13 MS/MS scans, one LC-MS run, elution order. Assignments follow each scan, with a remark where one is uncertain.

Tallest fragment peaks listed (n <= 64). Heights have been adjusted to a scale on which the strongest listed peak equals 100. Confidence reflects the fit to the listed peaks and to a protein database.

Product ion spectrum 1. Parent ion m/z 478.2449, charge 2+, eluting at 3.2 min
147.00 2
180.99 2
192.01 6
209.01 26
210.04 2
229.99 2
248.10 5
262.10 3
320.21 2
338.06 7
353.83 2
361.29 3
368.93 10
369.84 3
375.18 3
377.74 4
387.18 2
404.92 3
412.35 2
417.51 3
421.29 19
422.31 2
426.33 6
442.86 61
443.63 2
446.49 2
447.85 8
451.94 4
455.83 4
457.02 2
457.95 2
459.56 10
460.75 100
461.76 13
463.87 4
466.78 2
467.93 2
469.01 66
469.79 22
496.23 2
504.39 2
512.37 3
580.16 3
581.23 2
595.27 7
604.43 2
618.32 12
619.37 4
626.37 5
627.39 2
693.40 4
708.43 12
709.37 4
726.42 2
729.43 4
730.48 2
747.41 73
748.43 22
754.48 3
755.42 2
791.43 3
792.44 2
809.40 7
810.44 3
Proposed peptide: AHENE(me)ITK 90%
Modifications: methylation on E5
Assignments:
147.00 2 y1
180.99 2 a2
192.01 6 unknown
209.01 26 b2
210.04 2 unknown
229.99 2 unknown
248.10 5 y2
262.10 3 unknown
320.21 2 unknown
338.06 7 b3
353.83 2 unknown
361.29 3 y3
368.93 10 unknown
369.84 3 unknown
375.18 3 unknown
377.74 4 unknown
387.18 2 unknown
404.92 3 unknown
412.35 2 unknown
417.51 3 unknown
421.29 19 unknown
422.31 2 unknown
426.33 6 unknown
442.86 61 y7++
443.63 2 unknown
446.49 2 unknown
447.85 8 unknown
451.94 4 unknown
455.83 4 unknown
457.02 2 unknown
457.95 2 unknown
459.56 10 unknown
460.75 100 unknown
461.76 13 unknown
463.87 4 unknown
466.78 2 unknown
467.93 2 unknown
469.01 66 prec-H2O++
469.79 22 unknown
496.23 2 unknown
504.39 2 unknown
512.37 3 unknown
580.16 3 unknown
581.23 2 unknown
595.27 7 b5
604.43 2 unknown
618.32 12 y5
619.37 4 y5 isotope
626.37 5 unknown
627.39 2 unknown
693.40 4 unknown
708.43 12 b6
709.37 4 b6 isotope
726.42 2 unknown
729.43 4 y6-H2O
730.48 2 y6-H2O isotope
747.41 73 y6
748.43 22 y6 isotope
754.48 3 unknown
755.42 2 unknown
791.43 3 b7-H2O
792.44 2 unknown
809.40 7 b7
810.44 3 b7 isotope

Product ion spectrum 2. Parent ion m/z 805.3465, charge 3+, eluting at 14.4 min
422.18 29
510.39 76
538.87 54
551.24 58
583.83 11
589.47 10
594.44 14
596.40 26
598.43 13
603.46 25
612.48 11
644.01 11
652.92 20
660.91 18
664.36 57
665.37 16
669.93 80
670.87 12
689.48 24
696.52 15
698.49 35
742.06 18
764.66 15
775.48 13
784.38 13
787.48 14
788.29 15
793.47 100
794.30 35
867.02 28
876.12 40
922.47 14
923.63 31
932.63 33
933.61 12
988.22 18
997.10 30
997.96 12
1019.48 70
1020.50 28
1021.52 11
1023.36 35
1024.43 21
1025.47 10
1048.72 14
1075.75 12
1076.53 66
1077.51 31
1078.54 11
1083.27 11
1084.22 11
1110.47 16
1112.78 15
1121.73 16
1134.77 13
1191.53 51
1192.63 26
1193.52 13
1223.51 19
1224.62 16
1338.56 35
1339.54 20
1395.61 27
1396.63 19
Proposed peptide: unidentified

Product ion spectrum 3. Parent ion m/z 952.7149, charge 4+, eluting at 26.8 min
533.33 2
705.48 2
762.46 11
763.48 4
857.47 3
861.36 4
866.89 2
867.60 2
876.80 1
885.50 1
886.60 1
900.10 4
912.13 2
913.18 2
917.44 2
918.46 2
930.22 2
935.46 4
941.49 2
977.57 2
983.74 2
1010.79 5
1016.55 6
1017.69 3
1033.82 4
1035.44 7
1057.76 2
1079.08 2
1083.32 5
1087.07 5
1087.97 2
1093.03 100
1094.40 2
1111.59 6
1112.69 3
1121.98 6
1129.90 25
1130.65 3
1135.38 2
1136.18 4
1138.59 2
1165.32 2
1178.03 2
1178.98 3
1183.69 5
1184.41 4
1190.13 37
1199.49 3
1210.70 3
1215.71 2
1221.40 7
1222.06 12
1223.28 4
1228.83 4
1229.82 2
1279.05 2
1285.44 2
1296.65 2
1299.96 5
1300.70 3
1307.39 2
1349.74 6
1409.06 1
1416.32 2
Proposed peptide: no peptide assigned

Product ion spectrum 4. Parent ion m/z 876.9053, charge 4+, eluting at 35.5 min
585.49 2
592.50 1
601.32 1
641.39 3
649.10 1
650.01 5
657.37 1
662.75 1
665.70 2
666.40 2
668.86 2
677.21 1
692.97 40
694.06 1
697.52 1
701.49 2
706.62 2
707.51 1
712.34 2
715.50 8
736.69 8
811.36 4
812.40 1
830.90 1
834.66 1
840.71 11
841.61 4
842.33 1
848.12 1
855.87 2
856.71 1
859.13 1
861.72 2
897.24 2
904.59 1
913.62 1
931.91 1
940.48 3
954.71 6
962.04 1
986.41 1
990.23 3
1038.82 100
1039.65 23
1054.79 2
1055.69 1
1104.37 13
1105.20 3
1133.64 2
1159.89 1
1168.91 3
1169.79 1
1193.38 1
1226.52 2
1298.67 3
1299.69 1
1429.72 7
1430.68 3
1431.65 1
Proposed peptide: SHC(cam)IAE(me)VENDEMPADLPSLAADFVE(me)SKDVC(cam)K 20%; alternatively SHC(cam)IAE(me)VENDEMPADLPSLAAD(me)FVESKDVC(cam)K 10%
Positional isomers that this scan does not fully resolve.
Assignments (top candidate):
585.49 2 b10++
592.50 1 unknown
601.32 1 unknown
641.39 3 unknown
649.10 1 unknown
650.01 5 b11++
657.37 1 unknown
662.75 1 unknown
665.70 2 unknown
666.40 2 unknown
668.86 2 unknown
677.21 1 unknown
692.97 40 y19+++
694.06 1 unknown
697.52 1 unknown
701.49 2 unknown
706.62 2 unknown
707.51 1 unknown
712.34 2 b6
715.50 8 b12++
736.69 8 unknown
811.36 4 b7
812.40 1 b7 isotope
830.90 1 unknown
834.66 1 unknown
840.71 11 y15++
841.61 4 unknown
842.33 1 unknown
848.12 1 unknown
855.87 2 unknown
856.71 1 unknown
859.13 1 unknown
861.72 2 unknown
897.24 2 y16++
904.59 1 unknown
913.62 1 unknown
931.91 1 unknown
940.48 3 b8
954.71 6 y17++
962.04 1 unknown
986.41 1 unknown
990.23 3 y18++
1038.82 100 y19++
1039.65 23 unknown
1054.79 2 unknown
1055.69 1 unknown
1104.37 13 y20++
1105.20 3 unknown
1133.64 2 unknown
1159.89 1 unknown
1168.91 3 y21++
1169.79 1 unknown
1193.38 1 unknown
1226.52 2 unknown
1298.67 3 b11
1299.69 1 b11 isotope
1429.72 7 b12
1430.68 3 b12 isotope
1431.65 1 unknown

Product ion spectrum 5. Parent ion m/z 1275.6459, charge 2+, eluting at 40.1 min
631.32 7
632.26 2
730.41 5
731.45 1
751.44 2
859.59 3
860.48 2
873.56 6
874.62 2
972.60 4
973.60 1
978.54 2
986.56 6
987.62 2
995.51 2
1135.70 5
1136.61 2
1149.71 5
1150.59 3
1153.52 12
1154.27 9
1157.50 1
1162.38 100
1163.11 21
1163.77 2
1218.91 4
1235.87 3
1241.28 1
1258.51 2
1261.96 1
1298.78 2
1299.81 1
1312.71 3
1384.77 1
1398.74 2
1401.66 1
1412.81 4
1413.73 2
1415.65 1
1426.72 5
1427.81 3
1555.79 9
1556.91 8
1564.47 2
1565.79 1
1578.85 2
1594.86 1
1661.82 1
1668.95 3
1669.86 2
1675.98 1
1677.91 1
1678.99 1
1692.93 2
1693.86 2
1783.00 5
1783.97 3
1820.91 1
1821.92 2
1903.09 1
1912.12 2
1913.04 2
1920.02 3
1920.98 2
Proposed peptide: NIPTVNENLENYYLE(me)VNQLEK 75%; alternatively NIPTVNENLE(me)NYYLEVNQLEK 15%
Positional isomers that this scan does not fully resolve.
Assignments (top candidate):
631.32 7 y5
632.26 2 y5 isotope
730.41 5 y6
731.45 1 y6 isotope
751.44 2 b7-NH3
859.59 3 unknown
860.48 2 unknown
873.56 6 y7
874.62 2 y7 isotope
972.60 4 unknown
973.60 1 unknown
978.54 2 b9-NH3
986.56 6 y8
987.62 2 y8 isotope
995.51 2 b9
1135.70 5 unknown
1136.61 2 unknown
1149.71 5 y9
1150.59 3 y9 isotope
1153.52 12 y19-H2O++ or y19-NH3++
1154.27 9 unknown
1157.50 1 unknown
1162.38 100 y19++
1163.11 21 unknown
1163.77 2 unknown
1218.91 4 unknown
1235.87 3 unknown
1241.28 1 unknown
1258.51 2 unknown
1261.96 1 unknown
1298.78 2 unknown
1299.81 1 unknown
1312.71 3 y10
1384.77 1 unknown
1398.74 2 unknown
1401.66 1 b12
1412.81 4 unknown
1413.73 2 unknown
1415.65 1 unknown
1426.72 5 y11
1427.81 3 y11 isotope
1555.79 9 y12
1556.91 8 y12 isotope
1564.47 2 unknown
1565.79 1 unknown
1578.85 2 unknown
1594.86 1 unknown
1661.82 1 unknown
1668.95 3 y13
1669.86 2 y13 isotope
1675.98 1 unknown
1677.91 1 unknown
1678.99 1 unknown
1692.93 2 unknown
1693.86 2 unknown
1783.00 5 y14
1783.97 3 y14 isotope
1820.91 1 b15
1821.92 2 b15 isotope
1903.09 1 unknown
1912.12 2 unknown
1913.04 2 unknown
1920.02 3 b16
1920.98 2 b16 isotope

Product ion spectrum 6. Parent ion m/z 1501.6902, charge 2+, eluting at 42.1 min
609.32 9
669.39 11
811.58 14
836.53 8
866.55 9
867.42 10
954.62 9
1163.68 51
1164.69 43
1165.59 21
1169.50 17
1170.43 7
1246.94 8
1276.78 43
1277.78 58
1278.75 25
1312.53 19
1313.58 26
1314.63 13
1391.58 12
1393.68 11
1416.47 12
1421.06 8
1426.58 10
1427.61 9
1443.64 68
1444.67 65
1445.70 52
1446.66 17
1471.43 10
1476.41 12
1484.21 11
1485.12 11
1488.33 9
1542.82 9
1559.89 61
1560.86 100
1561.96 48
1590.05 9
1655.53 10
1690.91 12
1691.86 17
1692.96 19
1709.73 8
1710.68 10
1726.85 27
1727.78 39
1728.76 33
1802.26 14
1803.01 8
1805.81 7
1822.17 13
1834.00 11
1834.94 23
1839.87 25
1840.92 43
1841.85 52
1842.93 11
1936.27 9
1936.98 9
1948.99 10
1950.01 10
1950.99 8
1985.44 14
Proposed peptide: SHC(cam)IAE(me)VENDE(me)MPADLPSLAADFVESK 25%; alternatively SHC(cam)IAEVE(me)NDE(me)MPADLPSLAADFVESK 5%
Positional isomers that this scan does not fully resolve.
Assignments (top candidate):
609.32 9 y5
669.39 11 unknown
811.58 14 b7
836.53 8 unknown
866.55 9 y8
867.42 10 unknown
954.62 9 unknown
1163.68 51 y11
1164.69 43 y11 isotope
1165.59 21 unknown
1169.50 17 b10
1170.43 7 b10 isotope
1246.94 8 unknown
1276.78 43 y12
1277.78 58 unknown
1278.75 25 unknown
1312.53 19 b11
1313.58 26 unknown
1314.63 13 unknown
1391.58 12 unknown
1393.68 11 unknown
1416.47 12 unknown
1421.06 8 unknown
1426.58 10 b12-NH3
1427.61 9 b12-NH3 isotope
1443.64 68 b12
1444.67 65 b12 isotope
1445.70 52 unknown
1446.66 17 unknown
1471.43 10 unknown
1476.41 12 unknown
1484.21 11 unknown
1485.12 11 unknown
1488.33 9 unknown
1542.82 9 y15-NH3
1559.89 61 y15
1560.86 100 unknown
1561.96 48 unknown
1590.05 9 unknown
1655.53 10 unknown
1690.91 12 y16
1691.86 17 unknown
1692.96 19 unknown
1709.73 8 b15-NH3
1710.68 10 b15-NH3 isotope
1726.85 27 b15
1727.78 39 unknown
1728.76 33 unknown
1802.26 14 unknown
1803.01 8 unknown
1805.81 7 unknown
1822.17 13 unknown
1834.00 11 y17
1834.94 23 unknown
1839.87 25 b16
1840.92 43 unknown
1841.85 52 unknown
1842.93 11 unknown
1936.27 9 unknown
1936.98 9 b17
1948.99 10 y18
1950.01 10 y18 isotope
1950.99 8 unknown
1985.44 14 unknown

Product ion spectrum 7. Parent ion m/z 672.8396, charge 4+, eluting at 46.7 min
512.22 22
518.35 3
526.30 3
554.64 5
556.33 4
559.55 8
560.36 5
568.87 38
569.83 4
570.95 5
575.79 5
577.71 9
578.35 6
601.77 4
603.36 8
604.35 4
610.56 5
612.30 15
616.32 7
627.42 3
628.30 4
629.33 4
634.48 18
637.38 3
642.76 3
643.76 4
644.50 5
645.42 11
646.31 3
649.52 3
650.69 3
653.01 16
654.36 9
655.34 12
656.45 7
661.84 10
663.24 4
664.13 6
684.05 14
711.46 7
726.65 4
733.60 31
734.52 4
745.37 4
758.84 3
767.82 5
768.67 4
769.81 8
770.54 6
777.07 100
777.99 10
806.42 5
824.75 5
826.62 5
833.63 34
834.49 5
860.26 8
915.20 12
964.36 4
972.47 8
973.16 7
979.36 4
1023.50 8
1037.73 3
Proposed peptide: RMPC(cam)AEDYLSVVLNQLC(pam)VLHEK 70%
Assignments:
512.22 22 b8++
518.35 3 unknown
526.30 3 y4
554.64 5 unknown
556.33 4 unknown
559.55 8 unknown
560.36 5 unknown
568.87 38 b9++
569.83 4 unknown
570.95 5 unknown
575.79 5 unknown
577.71 9 unknown
578.35 6 unknown
601.77 4 unknown
603.36 8 unknown
604.35 4 unknown
610.56 5 unknown
612.30 15 b10++
616.32 7 b5
627.42 3 unknown
628.30 4 unknown
629.33 4 unknown
634.48 18 y10++
637.38 3 unknown
642.76 3 unknown
643.76 4 unknown
644.50 5 unknown
645.42 11 unknown
646.31 3 unknown
649.52 3 unknown
650.69 3 unknown
653.01 16 b11-H2O++
654.36 9 unknown
655.34 12 unknown
656.45 7 unknown
661.84 10 b11++
663.24 4 unknown
664.13 6 unknown
684.05 14 y11++
711.46 7 unknown
726.65 4 unknown
733.60 31 y12++
734.52 4 unknown
745.37 4 b6
758.84 3 unknown
767.82 5 unknown
768.67 4 unknown
769.81 8 unknown
770.54 6 unknown
777.07 100 y13++
777.99 10 unknown
806.42 5 unknown
824.75 5 unknown
826.62 5 unknown
833.63 34 y14++
834.49 5 unknown
860.26 8 unknown
915.20 12 y15++
964.36 4 unknown
972.47 8 y16++
973.16 7 unknown
979.36 4 unknown
1023.50 8 unknown
1037.73 3 unknown

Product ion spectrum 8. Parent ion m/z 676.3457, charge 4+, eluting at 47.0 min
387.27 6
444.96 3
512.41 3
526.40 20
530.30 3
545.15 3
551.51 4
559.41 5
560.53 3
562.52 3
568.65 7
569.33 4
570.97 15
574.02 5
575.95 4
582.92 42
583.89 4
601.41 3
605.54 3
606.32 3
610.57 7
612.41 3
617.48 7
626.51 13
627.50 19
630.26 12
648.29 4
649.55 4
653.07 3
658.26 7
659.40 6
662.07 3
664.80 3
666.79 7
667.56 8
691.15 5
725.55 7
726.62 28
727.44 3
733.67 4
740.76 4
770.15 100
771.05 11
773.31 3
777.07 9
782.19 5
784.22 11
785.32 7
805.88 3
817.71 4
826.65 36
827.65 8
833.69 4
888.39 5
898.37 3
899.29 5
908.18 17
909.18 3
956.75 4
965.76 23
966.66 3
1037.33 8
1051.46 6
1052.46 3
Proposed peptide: R(me)MPC(cam)AE(me)DYLSVVLNQLC(cam)VLHEK 80%
Assignments:
387.27 6 unknown
444.96 3 unknown
512.41 3 unknown
526.40 20 y4 or b8++
530.30 3 unknown
545.15 3 unknown
551.51 4 unknown
559.41 5 unknown
560.53 3 unknown
562.52 3 unknown
568.65 7 unknown
569.33 4 unknown
570.97 15 y9++
574.02 5 unknown
575.95 4 unknown
582.92 42 b9++
583.89 4 unknown
601.41 3 unknown
605.54 3 unknown
606.32 3 unknown
610.57 7 unknown
612.41 3 unknown
617.48 7 unknown
626.51 13 b10++
627.50 19 y10++
630.26 12 b5
648.29 4 unknown
649.55 4 unknown
653.07 3 unknown
658.26 7 unknown
659.40 6 unknown
662.07 3 unknown
664.80 3 unknown
666.79 7 unknown
667.56 8 unknown
691.15 5 unknown
725.55 7 unknown
726.62 28 y12++
727.44 3 unknown
733.67 4 unknown
740.76 4 unknown
770.15 100 y13++
771.05 11 unknown
773.31 3 b6
777.07 9 unknown
782.19 5 unknown
784.22 11 unknown
785.32 7 unknown
805.88 3 unknown
817.71 4 unknown
826.65 36 y14++
827.65 8 unknown
833.69 4 unknown
888.39 5 b7
898.37 3 y7
899.29 5 unknown
908.18 17 y15++
909.18 3 unknown
956.75 4 unknown
965.76 23 y16++
966.66 3 unknown
1037.33 8 y17++
1051.46 6 b8
1052.46 3 b8 isotope

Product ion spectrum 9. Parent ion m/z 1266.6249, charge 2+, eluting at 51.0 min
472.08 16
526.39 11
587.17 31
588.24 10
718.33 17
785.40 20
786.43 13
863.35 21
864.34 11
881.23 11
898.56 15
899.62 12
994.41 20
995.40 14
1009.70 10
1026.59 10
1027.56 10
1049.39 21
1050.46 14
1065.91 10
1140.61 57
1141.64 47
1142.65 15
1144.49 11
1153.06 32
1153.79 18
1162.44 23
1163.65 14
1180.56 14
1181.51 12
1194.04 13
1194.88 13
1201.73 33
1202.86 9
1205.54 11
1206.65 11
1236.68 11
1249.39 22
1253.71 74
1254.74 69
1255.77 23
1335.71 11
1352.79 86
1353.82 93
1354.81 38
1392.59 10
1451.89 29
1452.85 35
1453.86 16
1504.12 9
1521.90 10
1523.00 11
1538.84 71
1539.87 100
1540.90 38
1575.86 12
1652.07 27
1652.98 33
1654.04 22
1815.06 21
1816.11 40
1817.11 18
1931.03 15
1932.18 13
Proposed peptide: MPC(pam)AEDYLSVVLNQLC(cam)VLHEK 70%
Assignments:
472.08 16 unknown
526.39 11 y4
587.17 31 unknown
588.24 10 unknown
718.33 17 b6
785.40 20 y6
786.43 13 unknown
863.35 21 b7-H2O
864.34 11 b7-H2O isotope
881.23 11 b7
898.56 15 y7
899.62 12 unknown
994.41 20 b8
995.40 14 b8 isotope
1009.70 10 unknown
1026.59 10 y8
1027.56 10 unknown
1049.39 21 unknown
1050.46 14 unknown
1065.91 10 unknown
1140.61 57 y9
1141.64 47 y9 isotope
1142.65 15 unknown
1144.49 11 unknown
1153.06 32 y19++
1153.79 18 unknown
1162.44 23 unknown
1163.65 14 unknown
1180.56 14 b10
1181.51 12 b10 isotope
1194.04 13 unknown
1194.88 13 unknown
1201.73 33 unknown
1202.86 9 unknown
1205.54 11 unknown
1206.65 11 unknown
1236.68 11 y10-NH3
1249.39 22 unknown
1253.71 74 y10
1254.74 69 y10 isotope
1255.77 23 unknown
1335.71 11 unknown
1352.79 86 y11
1353.82 93 unknown
1354.81 38 unknown
1392.59 10 b12
1451.89 29 y12
1452.85 35 unknown
1453.86 16 unknown
1504.12 9 unknown
1521.90 10 y13-NH3
1523.00 11 y13-NH3 isotope
1538.84 71 y13
1539.87 100 unknown
1540.90 38 unknown
1575.86 12 unknown
1652.07 27 y14
1652.98 33 y14 isotope
1654.04 22 unknown
1815.06 21 y15
1816.11 40 unknown
1817.11 18 unknown
1931.03 15 unknown
1932.18 13 unknown

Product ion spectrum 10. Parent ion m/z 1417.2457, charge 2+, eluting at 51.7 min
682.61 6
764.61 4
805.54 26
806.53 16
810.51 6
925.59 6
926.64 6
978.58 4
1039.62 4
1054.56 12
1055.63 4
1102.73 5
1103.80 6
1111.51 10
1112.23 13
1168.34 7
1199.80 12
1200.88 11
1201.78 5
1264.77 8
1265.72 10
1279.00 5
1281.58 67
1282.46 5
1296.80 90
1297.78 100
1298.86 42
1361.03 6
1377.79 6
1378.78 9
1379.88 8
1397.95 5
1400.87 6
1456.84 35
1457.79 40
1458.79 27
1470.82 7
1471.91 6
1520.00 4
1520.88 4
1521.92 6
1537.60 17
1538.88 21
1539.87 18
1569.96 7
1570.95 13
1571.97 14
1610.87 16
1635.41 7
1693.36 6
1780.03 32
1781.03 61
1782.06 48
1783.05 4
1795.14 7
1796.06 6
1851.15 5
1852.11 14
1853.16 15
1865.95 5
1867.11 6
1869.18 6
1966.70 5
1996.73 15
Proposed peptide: WSPELPVC(pam)APIIC(cam)PPPSIPTFATLR 35%
Assignments:
682.61 6 unknown
764.61 4 unknown
805.54 26 y7
806.53 16 y7 isotope
810.51 6 unknown
925.59 6 unknown
926.64 6 unknown
978.58 4 unknown
1039.62 4 unknown
1054.56 12 b9
1055.63 4 b9 isotope
1102.73 5 y10
1103.80 6 unknown
1111.51 10 y20++
1112.23 13 unknown
1168.34 7 unknown
1199.80 12 y11
1200.88 11 y11 isotope
1201.78 5 unknown
1264.77 8 b11
1265.72 10 unknown
1279.00 5 unknown
1281.58 67 unknown
1282.46 5 unknown
1296.80 90 y12
1297.78 100 unknown
1298.86 42 unknown
1361.03 6 unknown
1377.79 6 b12
1378.78 9 unknown
1379.88 8 unknown
1397.95 5 unknown
1400.87 6 unknown
1456.84 35 y13
1457.79 40 unknown
1458.79 27 unknown
1470.82 7 unknown
1471.91 6 unknown
1520.00 4 unknown
1520.88 4 unknown
1521.92 6 unknown
1537.60 17 unknown
1538.88 21 unknown
1539.87 18 unknown
1569.96 7 y14
1570.95 13 unknown
1571.97 14 unknown
1610.87 16 unknown
1635.41 7 unknown
1693.36 6 unknown
1780.03 32 y16
1781.03 61 unknown
1782.06 48 unknown
1783.05 4 unknown
1795.14 7 unknown
1796.06 6 unknown
1851.15 5 y17
1852.11 14 unknown
1853.16 15 unknown
1865.95 5 unknown
1867.11 6 unknown
1869.18 6 unknown
1966.70 5 unknown
1996.73 15 unknown

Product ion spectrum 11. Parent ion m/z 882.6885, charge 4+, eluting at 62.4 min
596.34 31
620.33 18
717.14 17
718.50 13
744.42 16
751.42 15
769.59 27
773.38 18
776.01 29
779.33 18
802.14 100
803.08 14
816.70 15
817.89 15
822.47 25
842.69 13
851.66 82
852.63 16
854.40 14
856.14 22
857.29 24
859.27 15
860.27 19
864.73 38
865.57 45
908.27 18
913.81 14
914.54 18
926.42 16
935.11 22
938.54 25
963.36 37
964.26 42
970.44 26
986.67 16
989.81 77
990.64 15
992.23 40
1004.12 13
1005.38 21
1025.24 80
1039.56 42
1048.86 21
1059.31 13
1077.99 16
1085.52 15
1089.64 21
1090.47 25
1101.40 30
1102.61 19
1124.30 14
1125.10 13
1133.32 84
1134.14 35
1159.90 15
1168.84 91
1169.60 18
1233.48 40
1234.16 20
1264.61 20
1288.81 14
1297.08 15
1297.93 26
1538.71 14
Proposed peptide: FQSSAVMALQEASEAYLVGLFE(me)DTNLC(cam)AIHAK 60%; alternatively FQSSAVMALQEASEAYLVGLFED(me)TNLC(cam)AIHAK 25%
Positional isomers that this scan does not fully resolve.
Assignments (top candidate):
596.34 31 unknown
620.33 18 b6
717.14 17 y12++
718.50 13 unknown
744.42 16 unknown
751.42 15 b7
769.59 27 unknown
773.38 18 unknown
776.01 29 unknown
779.33 18 unknown
802.14 100 y14++
803.08 14 unknown
816.70 15 unknown
817.89 15 unknown
822.47 25 b8
842.69 13 unknown
851.66 82 y15++
852.63 16 unknown
854.40 14 unknown
856.14 22 unknown
857.29 24 b16++
859.27 15 unknown
860.27 19 unknown
864.73 38 unknown
865.57 45 y23+++
908.27 18 y16++
913.81 14 b17++
914.54 18 unknown
926.42 16 y8
935.11 22 unknown
938.54 25 unknown
963.36 37 b18++
964.26 42 unknown
970.44 26 y26+++
986.67 16 unknown
989.81 77 y17++
990.64 15 unknown
992.23 40 b19++
1004.12 13 unknown
1005.38 21 unknown
1025.24 80 y18++
1039.56 42 b20-H2O++
1048.86 21 b20++
1059.31 13 unknown
1077.99 16 unknown
1085.52 15 unknown
1089.64 21 y19++
1090.47 25 unknown
1101.40 30 unknown
1102.61 19 unknown
1124.30 14 unknown
1125.10 13 unknown
1133.32 84 y20++
1134.14 35 unknown
1159.90 15 unknown
1168.84 91 y21++
1169.60 18 unknown
1233.48 40 y22++
1234.16 20 unknown
1264.61 20 unknown
1288.81 14 unknown
1297.08 15 y23++
1297.93 26 unknown
1538.71 14 unknown

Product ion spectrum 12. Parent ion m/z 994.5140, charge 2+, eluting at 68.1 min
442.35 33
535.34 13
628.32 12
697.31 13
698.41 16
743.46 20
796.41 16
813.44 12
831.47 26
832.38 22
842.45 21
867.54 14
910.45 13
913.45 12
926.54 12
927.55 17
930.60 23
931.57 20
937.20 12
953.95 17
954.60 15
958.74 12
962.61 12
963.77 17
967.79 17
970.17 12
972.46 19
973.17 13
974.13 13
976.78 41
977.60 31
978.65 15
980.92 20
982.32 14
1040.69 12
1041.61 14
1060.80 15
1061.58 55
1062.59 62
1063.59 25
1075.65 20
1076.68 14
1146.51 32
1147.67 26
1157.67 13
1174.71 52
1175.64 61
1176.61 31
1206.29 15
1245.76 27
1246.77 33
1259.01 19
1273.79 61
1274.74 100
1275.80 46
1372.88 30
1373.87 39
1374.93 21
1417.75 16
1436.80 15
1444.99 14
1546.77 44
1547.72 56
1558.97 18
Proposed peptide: NLDSN(deam)AVVIMVNYIFFK 45%; alternatively N(deam)LDSNAVVIMVNYIFFK 15%; alternatively NLDSNAVVIMVN(deam)YIFFK 10%
Positional isomers that this scan does not fully resolve.
Assignments (top candidate):
442.35 33 unknown
535.34 13 unknown
628.32 12 unknown
697.31 13 b7-H2O
698.41 16 b7-NH3
743.46 20 unknown
796.41 16 b8-H2O
813.44 12 y6-H2O
831.47 26 y6
832.38 22 unknown
842.45 21 unknown
867.54 14 unknown
910.45 13 b9-NH3
913.45 12 unknown
926.54 12 unknown
927.55 17 b9
930.60 23 y7
931.57 20 unknown
937.20 12 unknown
953.95 17 unknown
954.60 15 unknown
958.74 12 unknown
962.61 12 unknown
963.77 17 unknown
967.79 17 unknown
970.17 12 unknown
972.46 19 unknown
973.17 13 unknown
974.13 13 unknown
976.78 41 unknown
977.60 31 unknown
978.65 15 unknown
980.92 20 unknown
982.32 14 unknown
1040.69 12 unknown
1041.61 14 b10-NH3
1060.80 15 unknown
1061.58 55 y8
1062.59 62 unknown
1063.59 25 unknown
1075.65 20 unknown
1076.68 14 unknown
1146.51 32 unknown
1147.67 26 unknown
1157.67 13 b11
1174.71 52 y9
1175.64 61 unknown
1176.61 31 unknown
1206.29 15 unknown
1245.76 27 unknown
1246.77 33 unknown
1259.01 19 unknown
1273.79 61 y10
1274.74 100 unknown
1275.80 46 unknown
1372.88 30 y11
1373.87 39 unknown
1374.93 21 unknown
1417.75 16 b13-NH3
1436.80 15 unknown
1444.99 14 unknown
1546.77 44 unknown
1547.72 56 b14
1558.97 18 y13

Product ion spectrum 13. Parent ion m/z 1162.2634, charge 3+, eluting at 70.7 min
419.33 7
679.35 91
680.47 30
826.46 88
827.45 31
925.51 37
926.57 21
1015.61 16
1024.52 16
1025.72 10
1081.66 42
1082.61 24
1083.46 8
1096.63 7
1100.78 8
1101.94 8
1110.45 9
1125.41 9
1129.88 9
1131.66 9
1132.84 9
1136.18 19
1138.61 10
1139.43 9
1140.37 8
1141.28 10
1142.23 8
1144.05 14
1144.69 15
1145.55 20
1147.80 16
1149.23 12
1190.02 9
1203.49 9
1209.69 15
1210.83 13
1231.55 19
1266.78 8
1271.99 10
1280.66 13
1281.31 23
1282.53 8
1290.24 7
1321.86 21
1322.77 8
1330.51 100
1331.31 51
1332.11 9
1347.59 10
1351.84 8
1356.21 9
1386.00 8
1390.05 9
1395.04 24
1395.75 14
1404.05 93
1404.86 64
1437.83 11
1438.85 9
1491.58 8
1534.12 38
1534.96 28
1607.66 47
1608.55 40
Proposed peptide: YKC(cam)EVIE(me)GLEDDTVVVALDLQGVVFPYFPR 15%; alternatively YKC(cam)EVIEGLE(me)DDTVVVALDLQGVVFPYFPR 5%; alternatively YKC(cam)E(me)VIEGLEDDTVVVALDLQGVVFPYFPR 5%
Positional isomers that this scan does not fully resolve.
Assignments (top candidate):
419.33 7 y3
679.35 91 y5
680.47 30 y5 isotope
826.46 88 y6
827.45 31 y6 isotope
925.51 37 y7
926.57 21 y7 isotope
1015.61 16 b18-H2O++
1024.52 16 y8 or b18++
1025.72 10 unknown
1081.66 42 y9
1082.61 24 y9 isotope
1083.46 8 unknown
1096.63 7 unknown
1100.78 8 unknown
1101.94 8 unknown
1110.45 9 unknown
1125.41 9 y20++
1129.88 9 unknown
1131.66 9 unknown
1132.84 9 unknown
1136.18 19 unknown
1138.61 10 b20++
1139.43 9 unknown
1140.37 8 unknown
1141.28 10 unknown
1142.23 8 unknown
1144.05 14 unknown
1144.69 15 unknown
1145.55 20 unknown
1147.80 16 unknown
1149.23 12 unknown
1190.02 9 y21++
1203.49 9 unknown
1209.69 15 y10
1210.83 13 y10 isotope
1231.55 19 b22++
1266.78 8 unknown
1271.99 10 unknown
1280.66 13 b23++
1281.31 23 unknown
1282.53 8 unknown
1290.24 7 unknown
1321.86 21 unknown
1322.77 8 y11
1330.51 100 b24++
1331.31 51 unknown
1332.11 9 unknown
1347.59 10 unknown
1351.84 8 unknown
1356.21 9 unknown
1386.00 8 unknown
1390.05 9 unknown
1395.04 24 unknown
1395.75 14 unknown
1404.05 93 b25++
1404.86 64 unknown
1437.83 11 y12
1438.85 9 y12 isotope
1491.58 8 unknown
1534.12 38 b27++
1534.96 28 unknown
1607.66 47 b28++
1608.55 40 unknown

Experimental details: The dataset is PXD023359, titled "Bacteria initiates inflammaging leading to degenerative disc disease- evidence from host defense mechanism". organism=Homo sapiens. Sample details: clinical group: herniated disc. Digestion of the proteins employed trypsin. Acquisition details: instrument LTQ Orbitrap Velos, fragmentation CID. MS2 resolution: low (0.5 m/z tolerance).